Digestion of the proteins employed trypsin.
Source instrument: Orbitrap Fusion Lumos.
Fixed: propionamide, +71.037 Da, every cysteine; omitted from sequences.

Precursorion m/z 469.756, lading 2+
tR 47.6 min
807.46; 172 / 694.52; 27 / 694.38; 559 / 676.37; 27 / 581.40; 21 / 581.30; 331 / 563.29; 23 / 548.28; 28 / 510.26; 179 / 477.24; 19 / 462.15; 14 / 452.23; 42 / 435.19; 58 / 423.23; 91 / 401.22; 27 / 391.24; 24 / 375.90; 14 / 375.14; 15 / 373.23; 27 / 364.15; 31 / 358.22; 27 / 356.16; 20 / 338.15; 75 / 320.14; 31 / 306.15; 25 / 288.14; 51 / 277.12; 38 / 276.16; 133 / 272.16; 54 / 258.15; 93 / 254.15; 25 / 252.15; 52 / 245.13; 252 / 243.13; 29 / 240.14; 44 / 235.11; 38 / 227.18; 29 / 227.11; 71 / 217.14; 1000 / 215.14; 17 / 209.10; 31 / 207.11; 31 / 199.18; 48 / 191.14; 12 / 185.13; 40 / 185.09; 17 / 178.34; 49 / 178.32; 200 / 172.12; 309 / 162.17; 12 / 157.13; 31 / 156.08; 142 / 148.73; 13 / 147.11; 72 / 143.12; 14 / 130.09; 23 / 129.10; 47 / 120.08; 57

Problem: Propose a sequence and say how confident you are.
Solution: MLLASFEK (0.99)

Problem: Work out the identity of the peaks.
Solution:
120.08 → imm(F)
129.10 → y1-H2O
130.09 → y1-NH3
147.11 → y1
157.13 → internal-LA-CO
185.13 → internal-LA
199.18 → internal-LL-CO
207.11 → internal-SF-CO
217.14 → a2
227.18 → internal-LL
235.11 → internal-SF
245.13 → b2
254.15 → internal-LAS-H2O
258.15 → y2-H2O
272.16 → internal-LAS
276.16 → y2
277.12 → internal-FE
288.14 → internal-ASF-H2O
306.15 → internal-ASF
358.22 → b3
364.15 → internal-SFE
423.23 → y3
435.19 → internal-ASFE
510.26 → y4
563.29 → y5-H2O
581.30 → y5
676.37 → y6-H2O
694.38 → y6
807.46 → y7

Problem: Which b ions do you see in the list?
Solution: b2 and b3.

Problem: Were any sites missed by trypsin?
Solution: Missed cleavages: none.

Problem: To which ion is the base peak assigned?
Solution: At m/z 217.14 the ion is a2, which denotes the first 2 residues (ML), charge 1+, minus CO.